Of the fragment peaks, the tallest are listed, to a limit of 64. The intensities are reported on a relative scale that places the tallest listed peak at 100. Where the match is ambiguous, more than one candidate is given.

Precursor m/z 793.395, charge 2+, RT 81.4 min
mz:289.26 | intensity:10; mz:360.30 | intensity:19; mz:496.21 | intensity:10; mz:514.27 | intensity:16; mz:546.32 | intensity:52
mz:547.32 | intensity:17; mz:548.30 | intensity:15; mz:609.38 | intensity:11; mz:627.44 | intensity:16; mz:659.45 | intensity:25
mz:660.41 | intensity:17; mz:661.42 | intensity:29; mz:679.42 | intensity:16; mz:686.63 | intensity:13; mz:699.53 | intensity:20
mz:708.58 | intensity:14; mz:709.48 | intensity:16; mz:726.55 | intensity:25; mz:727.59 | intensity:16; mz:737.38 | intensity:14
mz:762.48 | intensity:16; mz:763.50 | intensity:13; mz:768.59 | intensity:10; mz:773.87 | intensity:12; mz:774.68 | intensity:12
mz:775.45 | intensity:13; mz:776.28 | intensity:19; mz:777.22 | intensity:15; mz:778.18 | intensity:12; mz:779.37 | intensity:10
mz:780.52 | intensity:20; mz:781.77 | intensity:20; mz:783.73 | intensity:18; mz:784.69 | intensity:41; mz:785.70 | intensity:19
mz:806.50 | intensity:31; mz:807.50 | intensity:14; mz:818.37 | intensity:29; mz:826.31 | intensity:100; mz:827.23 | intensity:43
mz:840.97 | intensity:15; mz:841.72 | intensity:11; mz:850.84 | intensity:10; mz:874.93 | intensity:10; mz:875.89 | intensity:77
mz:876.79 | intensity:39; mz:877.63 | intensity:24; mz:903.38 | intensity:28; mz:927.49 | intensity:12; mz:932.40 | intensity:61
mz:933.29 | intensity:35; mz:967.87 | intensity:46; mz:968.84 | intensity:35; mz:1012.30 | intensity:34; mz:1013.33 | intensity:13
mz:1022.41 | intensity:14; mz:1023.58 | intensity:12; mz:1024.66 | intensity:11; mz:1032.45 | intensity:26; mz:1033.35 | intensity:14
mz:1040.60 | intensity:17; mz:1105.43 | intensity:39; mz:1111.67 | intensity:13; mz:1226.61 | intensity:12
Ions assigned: 289.26: y3, 360.30: y4, 546.32: y5, 659.45: y6, 806.50: y7, 1024.66: y9, 1111.67: y10, 686.63: y12²⁺, 709.48: b6, 780.52: b7, 927.49: b8, 1040.60: b9, 1226.61: b10, 762.48: b7-H2O, 784.69: precursor-H2O²⁺, 547.32: y5 iso1, 807.50: y7 iso1
Peptide: LTMESFAFLWAGGR
Confidence: confident
Bonds covered: 9 of 13 | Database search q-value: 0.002 | Organism: Homo sapiens | Precursor neutral mass: 1584.775 Da | Peptide ends: one end was not made by the enzyme | Residues whose order the peaks leave open: L1-T2, M3-E4, G12-R14

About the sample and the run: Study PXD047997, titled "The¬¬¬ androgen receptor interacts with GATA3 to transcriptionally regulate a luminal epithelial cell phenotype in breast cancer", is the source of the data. Source organism: Homo sapiens. Experimental condition: material: breast cancer cell line chromatin; extract: chromatin immunoprecipitation (RIME). Proteolysis: trypsin. Setup: LTQ Orbitrap Velos, CID. Fragment masses are of low resolution, good to about 0.5 m/z.